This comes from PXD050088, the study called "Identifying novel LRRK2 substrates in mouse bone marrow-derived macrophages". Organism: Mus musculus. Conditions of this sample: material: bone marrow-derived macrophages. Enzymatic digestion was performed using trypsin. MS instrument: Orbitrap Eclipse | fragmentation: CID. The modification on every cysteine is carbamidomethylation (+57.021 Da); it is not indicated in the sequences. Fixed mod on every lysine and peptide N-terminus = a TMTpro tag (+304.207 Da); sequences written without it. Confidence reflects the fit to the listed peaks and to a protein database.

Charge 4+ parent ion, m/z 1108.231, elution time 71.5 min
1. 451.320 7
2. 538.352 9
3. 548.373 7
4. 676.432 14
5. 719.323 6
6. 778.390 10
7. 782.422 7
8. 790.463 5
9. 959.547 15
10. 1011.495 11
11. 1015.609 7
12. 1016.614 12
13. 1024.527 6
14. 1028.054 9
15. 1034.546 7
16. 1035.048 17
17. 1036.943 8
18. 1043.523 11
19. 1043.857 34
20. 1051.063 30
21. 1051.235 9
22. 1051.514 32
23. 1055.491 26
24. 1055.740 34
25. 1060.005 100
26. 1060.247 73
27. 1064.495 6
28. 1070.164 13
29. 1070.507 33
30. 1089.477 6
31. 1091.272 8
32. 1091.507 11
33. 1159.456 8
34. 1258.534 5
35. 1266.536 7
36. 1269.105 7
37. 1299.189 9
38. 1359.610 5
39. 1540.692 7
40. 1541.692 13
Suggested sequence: SSTPLPT[+79.9663]VSSSAENTRQN[+0.9840]GSNDSDRYS[+79.9663]DNDEDSK
Confidence: less likely, 25%
Competing matches: SSTPLPT[+79.9663]VSSSAENTRQNGSN[+0.9840]DSDRYS[+79.9663]DNDEDSK (less likely, 5%); SSTPLPT[+79.9663]VSSSAEN[+0.9840]TRQNGSNDSDRYS[+79.9663]DNDEDSK (less likely, 5%)
Assigned peaks for the leading candidate:
1. 451.320 7 <y1>
2. 538.352 9 <y2>
3. 548.373 7 <unknown>
4. 676.432 14 <unknown>
5. 719.323 6 <unknown>
6. 778.390 10 <unknown>
7. 782.422 7 <y4>
8. 790.463 5 <b5>
9. 959.547 15 <unknown>
10. 1011.495 11 <y6>
11. 1015.609 7 <unknown>
12. 1016.614 12 <unknown>
13. 1024.527 6 <unknown>
14. 1028.054 9 <unknown>
15. 1034.546 7 <unknown>
16. 1035.048 17 <unknown>
17. 1036.943 8 <unknown>
18. 1043.523 11 <unknown>
19. 1043.857 34 <unknown>
20. 1051.063 30 <unknown>
21. 1051.235 9 <unknown>
22. 1051.514 32 <unknown>
23. 1055.491 26 <unknown>
24. 1055.740 34 <unknown>
25. 1060.005 100 <unknown>
26. 1060.247 73 <unknown>
27. 1064.495 6 <unknown>
28. 1070.164 13 <unknown>
29. 1070.507 33 <unknown>
30. 1089.477 6 <unknown>
31. 1091.272 8 <unknown>
32. 1091.507 11 <unknown>
33. 1159.456 8 <unknown>
34. 1258.534 5 <unknown>
35. 1266.536 7 <unknown>
36. 1269.105 7 <unknown>
37. 1299.189 9 <unknown>
38. 1359.610 5 <unknown>
39. 1540.692 7 <unknown>
40. 1541.692 13 <unknown>